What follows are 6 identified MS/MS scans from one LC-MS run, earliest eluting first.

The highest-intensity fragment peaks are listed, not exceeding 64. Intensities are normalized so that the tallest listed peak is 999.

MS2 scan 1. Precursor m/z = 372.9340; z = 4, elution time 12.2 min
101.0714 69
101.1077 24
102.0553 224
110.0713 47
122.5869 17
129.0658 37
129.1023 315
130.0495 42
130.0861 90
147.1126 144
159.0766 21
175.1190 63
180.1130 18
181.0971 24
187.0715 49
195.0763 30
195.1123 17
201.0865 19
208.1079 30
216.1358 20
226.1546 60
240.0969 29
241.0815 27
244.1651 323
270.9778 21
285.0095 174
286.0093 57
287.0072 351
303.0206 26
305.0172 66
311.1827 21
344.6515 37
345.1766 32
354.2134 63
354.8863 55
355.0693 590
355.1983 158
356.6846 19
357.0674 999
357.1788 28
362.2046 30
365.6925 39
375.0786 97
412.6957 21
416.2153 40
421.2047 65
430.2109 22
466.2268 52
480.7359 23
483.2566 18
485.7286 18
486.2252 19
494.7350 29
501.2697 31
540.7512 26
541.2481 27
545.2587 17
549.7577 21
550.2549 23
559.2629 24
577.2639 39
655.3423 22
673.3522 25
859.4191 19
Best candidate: KSEKAEGEEEQPK
Estimated probability: 99%
Other possibilities: none
Backbone bonds with an ion: 9 of 12
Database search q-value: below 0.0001
Protein match: Protein XRP2 (Rp2, Q9EPK2)
Residues whose order the peaks leave open: K1-S2, K4-E6
Peak assignments: 147.1126 y1; 244.1651 y2; 122.5869 y2++; 501.2697 y4; 216.1358 b2; 345.1766 b3; 673.3522 b6; 365.6925 b7++; 859.4191 b8; 430.2109 b8++; 494.7350 b9++; 559.2629 b10++; 129.1023 y1-H2O; 130.0861 y1-NH3; 226.1546 y2-H2O; 354.2134 y3-H2O; 355.1983 y3-NH3; 483.2566 y4-H2O; 655.3423 b6-H2O; 356.6846 b7-H2O++; 357.1788 b7-NH3++; 421.2047 b8-H2O++; 485.7286 b9-H2O++; 486.2252 b9-NH3++; 550.2549 b10-H2O++; 101.1077 a1; 416.2153 SEKA internal; 101.0714 immonium Q; 102.0553 immonium E

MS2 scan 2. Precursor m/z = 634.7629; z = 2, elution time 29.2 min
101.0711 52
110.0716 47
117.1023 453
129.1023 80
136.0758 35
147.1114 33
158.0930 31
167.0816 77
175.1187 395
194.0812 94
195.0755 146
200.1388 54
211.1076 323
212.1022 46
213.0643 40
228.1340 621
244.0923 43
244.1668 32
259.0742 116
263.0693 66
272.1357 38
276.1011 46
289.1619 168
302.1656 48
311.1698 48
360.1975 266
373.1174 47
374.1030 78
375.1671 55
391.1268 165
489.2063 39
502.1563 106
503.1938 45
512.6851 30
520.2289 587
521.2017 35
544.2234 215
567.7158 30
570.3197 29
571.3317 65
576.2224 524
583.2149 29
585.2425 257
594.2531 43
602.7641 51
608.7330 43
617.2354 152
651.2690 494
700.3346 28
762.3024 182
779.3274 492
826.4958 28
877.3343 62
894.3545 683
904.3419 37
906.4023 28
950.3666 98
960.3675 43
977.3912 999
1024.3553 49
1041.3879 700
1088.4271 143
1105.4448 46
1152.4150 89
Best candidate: VQM(ox)DQMC(cam)ANR
Estimated probability: 99%
Other possibilities: none
Backbone bonds with an ion: 8 of 9
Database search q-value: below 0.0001
Protein match: Cathepsin G (Ctsg, P28293)
Residues whose order the peaks leave open: V1-Q2
Peak assignments: 175.1187 y1; 289.1619 y2; 360.1975 y3; 520.2289 y4; 651.2690 y5; 779.3274 y6; 894.3545 y7; 1041.3879 y8; 521.2017 y8++; 228.1340 b2; 375.1671 b3; 158.0930 y1-NH3; 272.1357 y2-NH3; 762.3024 y6-NH3; 877.3343 y7-NH3; 977.3912 y8-CH4SO; 1024.3553 y8-NH3; 512.6851 y8-NH3++; 1105.4448 y9-CH4SO; 1152.4150 y9-NH3; 576.2224 y9-H2O++; 211.1076 b2-NH3; 311.1698 b3-CH4SO; 200.1388 a2; 602.7641 precursor-CH4SO++; 244.0923 DQ internal; 263.0693 M(ox)D internal; 276.1011 QM(ox) internal; 391.1268 QM(ox)D internal; 101.0711 immonium Q

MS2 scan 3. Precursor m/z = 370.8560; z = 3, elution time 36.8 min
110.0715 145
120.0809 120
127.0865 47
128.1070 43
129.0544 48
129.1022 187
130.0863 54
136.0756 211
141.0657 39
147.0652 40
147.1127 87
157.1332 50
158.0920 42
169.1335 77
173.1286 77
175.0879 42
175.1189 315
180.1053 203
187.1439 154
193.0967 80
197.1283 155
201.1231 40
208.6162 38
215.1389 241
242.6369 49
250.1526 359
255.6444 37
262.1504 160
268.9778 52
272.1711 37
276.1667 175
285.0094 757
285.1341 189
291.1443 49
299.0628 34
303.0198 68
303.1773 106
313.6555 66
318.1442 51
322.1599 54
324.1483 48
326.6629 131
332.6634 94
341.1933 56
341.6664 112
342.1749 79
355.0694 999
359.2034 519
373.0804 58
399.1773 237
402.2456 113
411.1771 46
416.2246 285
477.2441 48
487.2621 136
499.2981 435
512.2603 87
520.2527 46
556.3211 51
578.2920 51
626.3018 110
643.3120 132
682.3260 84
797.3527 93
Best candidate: VTLDGPHDTR
Estimated probability: 99%
Other possibilities: none
Backbone bonds with an ion: 5 of 9
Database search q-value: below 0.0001
Protein match: Receptor-transporting protein 4 (Rtp4, Q9ER80)
Residues whose order the peaks leave open: V1-T2, G5-D8
Peak assignments: 175.1189 y1; 276.1667 y2; 682.3260 y6; 341.6664 y6++; 797.3527 y7; 399.1773 y7++; 201.1231 b2; 158.0920 y1-NH3; 332.6634 y6-H2O++; 173.1286 a2; 110.0715 immonium H

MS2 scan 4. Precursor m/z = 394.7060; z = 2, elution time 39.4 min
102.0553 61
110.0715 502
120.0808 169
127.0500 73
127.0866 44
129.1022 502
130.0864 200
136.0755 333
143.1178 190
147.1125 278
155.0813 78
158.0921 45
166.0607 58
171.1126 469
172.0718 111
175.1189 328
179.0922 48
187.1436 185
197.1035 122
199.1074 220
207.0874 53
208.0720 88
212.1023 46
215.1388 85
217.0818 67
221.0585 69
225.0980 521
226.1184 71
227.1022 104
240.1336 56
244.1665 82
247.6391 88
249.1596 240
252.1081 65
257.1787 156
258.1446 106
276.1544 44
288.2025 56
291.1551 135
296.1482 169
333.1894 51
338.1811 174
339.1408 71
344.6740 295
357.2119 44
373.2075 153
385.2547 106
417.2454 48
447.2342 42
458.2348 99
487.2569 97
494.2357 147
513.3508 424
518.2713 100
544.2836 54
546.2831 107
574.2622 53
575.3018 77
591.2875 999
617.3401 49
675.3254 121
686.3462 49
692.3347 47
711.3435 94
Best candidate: GNVANWK
Estimated probability: 90%
Other possibilities: none
Backbone bonds with an ion: 5 of 6
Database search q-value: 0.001
Residues whose order the peaks leave open: G1-N2
Peak assignments: 147.1125 y1; 333.1894 y2; 447.2342 y3; 518.2713 y4; 617.3401 y5; 172.0718 b2; 129.1022 y1-H2O; 130.0864 y1-NH3

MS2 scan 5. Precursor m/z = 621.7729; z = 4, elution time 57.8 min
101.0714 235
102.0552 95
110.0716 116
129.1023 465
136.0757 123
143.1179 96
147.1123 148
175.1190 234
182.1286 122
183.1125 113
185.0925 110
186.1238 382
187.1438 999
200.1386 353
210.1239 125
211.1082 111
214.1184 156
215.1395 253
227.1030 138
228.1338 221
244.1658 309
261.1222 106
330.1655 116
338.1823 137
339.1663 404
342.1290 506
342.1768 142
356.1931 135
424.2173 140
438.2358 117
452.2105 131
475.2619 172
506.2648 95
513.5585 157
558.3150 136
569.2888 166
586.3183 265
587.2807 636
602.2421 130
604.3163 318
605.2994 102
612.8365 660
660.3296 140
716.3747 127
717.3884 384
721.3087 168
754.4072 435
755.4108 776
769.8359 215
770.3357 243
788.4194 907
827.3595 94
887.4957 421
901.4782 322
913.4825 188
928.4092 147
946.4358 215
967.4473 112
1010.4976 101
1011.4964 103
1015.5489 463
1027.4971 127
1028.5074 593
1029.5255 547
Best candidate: ESKPYPEDPSC(cam)TM(ox)TEFHSTPK
Estimated probability: 90%
Other possibilities: none
Backbone bonds with an ion: 6 of 20
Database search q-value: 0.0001
Protein match: Aminopeptidase N (Anpep, P97449)
Residues whose order the peaks leave open: E1-Y5, P6-D8, S10-E15, F16-T19
Peak assignments: 147.1123 y1; 244.1658 y2; 716.3747 y6; 721.3087 y12++; 769.8359 y13++; 513.5585 y13+++; 605.2994 b5; 129.1023 y1-H2O; 424.2173 b4-H2O; 587.2807 b5-H2O; 928.4092 b8-H2O; 102.0552 a1; 110.0716 immonium H; 136.0757 immonium Y; 770.3357 y13++ 13C
Likely co-fragmented peptide: QVQVALETAQR/2 at m/z 621.84, with 175.1190 y1; 228.1338 b2; 356.1931 b3; 475.2619 y4; 717.3884 y6; 887.4957 y8; 1015.5489 y9

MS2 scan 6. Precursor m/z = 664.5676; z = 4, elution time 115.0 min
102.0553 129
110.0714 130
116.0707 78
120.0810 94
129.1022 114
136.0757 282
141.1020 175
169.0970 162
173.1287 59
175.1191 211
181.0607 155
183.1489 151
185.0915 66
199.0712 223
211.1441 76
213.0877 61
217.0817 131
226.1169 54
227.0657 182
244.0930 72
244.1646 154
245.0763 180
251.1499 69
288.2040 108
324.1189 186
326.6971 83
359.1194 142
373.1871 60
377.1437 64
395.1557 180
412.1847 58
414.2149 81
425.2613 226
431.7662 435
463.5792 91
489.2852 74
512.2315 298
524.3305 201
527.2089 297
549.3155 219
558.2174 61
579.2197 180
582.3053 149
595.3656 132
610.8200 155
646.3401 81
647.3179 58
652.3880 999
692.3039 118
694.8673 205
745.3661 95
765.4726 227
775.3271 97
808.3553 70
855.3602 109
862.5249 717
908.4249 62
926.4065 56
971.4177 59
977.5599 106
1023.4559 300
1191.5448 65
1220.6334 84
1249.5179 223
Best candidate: EDPAYLHYYDPAGGEDPLGAVHLR
Estimated probability: 99%
Other possibilities: none
Backbone bonds with an ion: 15 of 23
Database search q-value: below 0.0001
Protein match: Pleckstrin (Plek, Q9JHK5)
Residues whose order the peaks leave open: E1-D2, P3-D10
Peak assignments: 175.1191 y1; 288.2040 y2; 425.2613 y3; 524.3305 y4; 595.3656 y5; 652.3880 y6; 326.6971 y6++; 765.4726 y7; 862.5249 y8; 431.7662 y8++; 977.5599 y9; 489.2852 y9++; 582.3053 y11++; 1220.6334 y12; 610.8200 y12++; 646.3401 y13++; 694.8673 y14++; 463.5792 y14+++; 245.0763 b2; 775.3271 b14++; 227.0657 b2-H2O; 324.1189 b3-H2O; 395.1557 b4-H2O; 558.2174 b5-H2O; 808.3553 b7-H2O; 971.4177 b8-H2O; 1249.5179 b10-H2O; 102.0553 a1; 217.0817 a2; 141.1020 PA-CO internal; 169.0970 PA internal; 183.1489 PL-CO internal; 185.0915 DP-CO internal; 211.1441 PL internal; 213.0877 DP internal; 226.1169 PAG internal; 244.0930 GGE internal; 251.1499 LH internal; 359.1194 GGED internal; 412.1847 PAGGE internal; 414.2149 YLH internal; 527.2089 PAGGED internal; 579.2197 HYYD internal; 745.3661 PAYLHY internal; 110.0714 immonium H; 136.0757 immonium Y

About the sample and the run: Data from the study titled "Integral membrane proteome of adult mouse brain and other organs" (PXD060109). Organism(s): Mus musculus. Digestion of the proteins employed trypsin.